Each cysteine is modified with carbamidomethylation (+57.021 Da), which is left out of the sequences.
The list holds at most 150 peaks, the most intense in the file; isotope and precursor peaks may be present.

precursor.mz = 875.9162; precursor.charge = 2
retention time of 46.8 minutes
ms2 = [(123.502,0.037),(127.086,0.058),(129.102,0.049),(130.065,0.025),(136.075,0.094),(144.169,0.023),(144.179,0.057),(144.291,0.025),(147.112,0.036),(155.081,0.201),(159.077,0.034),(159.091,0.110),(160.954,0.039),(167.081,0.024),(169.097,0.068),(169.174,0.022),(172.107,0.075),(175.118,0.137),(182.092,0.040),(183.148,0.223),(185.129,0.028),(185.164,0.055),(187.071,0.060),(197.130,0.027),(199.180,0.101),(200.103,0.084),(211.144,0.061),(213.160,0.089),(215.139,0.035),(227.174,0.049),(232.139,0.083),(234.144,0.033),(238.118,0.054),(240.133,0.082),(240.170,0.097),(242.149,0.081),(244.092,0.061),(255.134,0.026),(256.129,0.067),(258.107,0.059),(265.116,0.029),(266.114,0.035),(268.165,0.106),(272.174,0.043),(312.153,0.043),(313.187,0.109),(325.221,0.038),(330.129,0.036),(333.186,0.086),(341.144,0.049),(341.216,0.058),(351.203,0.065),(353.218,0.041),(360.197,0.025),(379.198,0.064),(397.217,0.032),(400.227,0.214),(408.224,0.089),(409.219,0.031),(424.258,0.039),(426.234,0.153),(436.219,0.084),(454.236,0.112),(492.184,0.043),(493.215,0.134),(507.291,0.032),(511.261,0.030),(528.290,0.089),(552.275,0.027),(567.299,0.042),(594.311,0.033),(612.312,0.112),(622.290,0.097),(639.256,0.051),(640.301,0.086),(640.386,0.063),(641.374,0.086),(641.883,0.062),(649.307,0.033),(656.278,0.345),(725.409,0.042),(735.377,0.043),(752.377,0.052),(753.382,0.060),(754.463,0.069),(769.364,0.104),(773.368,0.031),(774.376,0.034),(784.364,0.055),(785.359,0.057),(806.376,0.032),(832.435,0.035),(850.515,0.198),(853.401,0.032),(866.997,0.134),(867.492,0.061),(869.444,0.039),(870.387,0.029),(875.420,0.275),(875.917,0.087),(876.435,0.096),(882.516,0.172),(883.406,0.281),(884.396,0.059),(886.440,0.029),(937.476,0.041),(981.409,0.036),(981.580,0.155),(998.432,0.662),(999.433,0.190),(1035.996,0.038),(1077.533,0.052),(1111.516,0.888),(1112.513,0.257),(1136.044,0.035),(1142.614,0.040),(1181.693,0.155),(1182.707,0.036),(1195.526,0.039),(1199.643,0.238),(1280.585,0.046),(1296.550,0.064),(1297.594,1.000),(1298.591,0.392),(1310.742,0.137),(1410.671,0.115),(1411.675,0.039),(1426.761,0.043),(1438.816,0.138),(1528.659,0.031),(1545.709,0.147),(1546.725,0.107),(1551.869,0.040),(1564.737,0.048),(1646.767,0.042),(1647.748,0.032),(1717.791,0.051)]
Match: GEGPIWLDNIYCTGR
Estimated probability: 0.99
Modified residues: only the fixed ones | Monoisotopic mass: 1749.8145 Da | Precursor mass error: +1.9 ppm | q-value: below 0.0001 | Measured neutral mass: 1749.818 Da
Ions assigned:
127.086: int GP-CO
136.075: Imm-Y
155.081: int GP
159.077: a(2)+
159.091: Imm-W
175.118: y(1)+
183.148: int PI-CO
187.071: b(2)+
211.144: int PI
232.139: y(2)+
244.092: b(3)+
268.165: int GPI
333.186: y(3)+
341.144: b(4)+
436.219: b(5)-H2O+
493.215: y(4)+
612.312: a(6)+
622.290: b(6)-H2O+
639.256: y(5)-NH3+
640.301: b(6)+
649.307: y(10)++
656.278: y(5)+
735.377: b(7)-H2O+
753.382: b(7)+
769.364: y(6)+
774.376: y(13)-NH3++
875.917: precursor++
883.406: y(7)+
981.409: y(8)-NH3+
998.432: y(8)+
999.433: y(8)+ iso1
1077.533: b(10)-H2O+
1111.516: y(9)+
1112.513: y(9)+ iso1
1297.594: y(10)+
1298.591: y(10)+ iso1
1410.671: y(11)+
1411.675: y(11)+ iso1
1564.737: y(13)+
Likely interfering peptide: VLIQVGYEPLPPTIGR (2+, m/z 876.51): b(2)+ 213.160, y(8)+ 850.515, y(10)+ 1142.614, y(11)+ 1199.643, y(13)+ 1426.761

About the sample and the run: Material from Canis lupus lupus was analysed. The study tests whether an injectable silk fibroin hydrogel containing magnetic nanohydroxyapatite and/or osteogenic growth peptide promotes osteogenic differentiation of canine periodontal ligament stem cells. Proteomics of cells cultured with the different hydrogel formulations was used to identify the signalling pathways involved. Protease for the digest: trypsin. Instrument = Q Exactive.